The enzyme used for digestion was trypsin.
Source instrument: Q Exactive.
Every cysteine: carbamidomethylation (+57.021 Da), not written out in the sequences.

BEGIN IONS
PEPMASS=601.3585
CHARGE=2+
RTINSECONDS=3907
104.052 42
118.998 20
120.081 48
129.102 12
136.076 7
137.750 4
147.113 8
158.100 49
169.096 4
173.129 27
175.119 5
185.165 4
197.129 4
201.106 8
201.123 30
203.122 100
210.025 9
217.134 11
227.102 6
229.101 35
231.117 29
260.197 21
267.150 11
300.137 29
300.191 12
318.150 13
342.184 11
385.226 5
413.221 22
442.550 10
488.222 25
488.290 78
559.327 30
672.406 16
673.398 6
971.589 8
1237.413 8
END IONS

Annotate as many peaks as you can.
147.113 (y1+ +K); 260.197 (y2+ +L); 488.290 (y4+ +PM); 559.327 (y5+ +A); 672.406 (y6+ +I); 971.589 (y9+ +SLV); 231.117 (b2+ +MV); 318.150 (b3+ +S); 129.102 (y1-H2O+); 300.137 (b3-H2O+); 413.221 (b4-H2O+); 203.122 (a2+); 169.096 (internal-AP); 173.129 (internal-SL-CO); 201.106 (internal-PM-CO); 201.123 (internal-SL); 229.101 (internal-PM); 300.191 (internal-VSL); 342.184 (internal-PML); 104.052 (M immonium)

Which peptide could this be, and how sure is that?
MVSLVIAPMLK
Match confidence: confident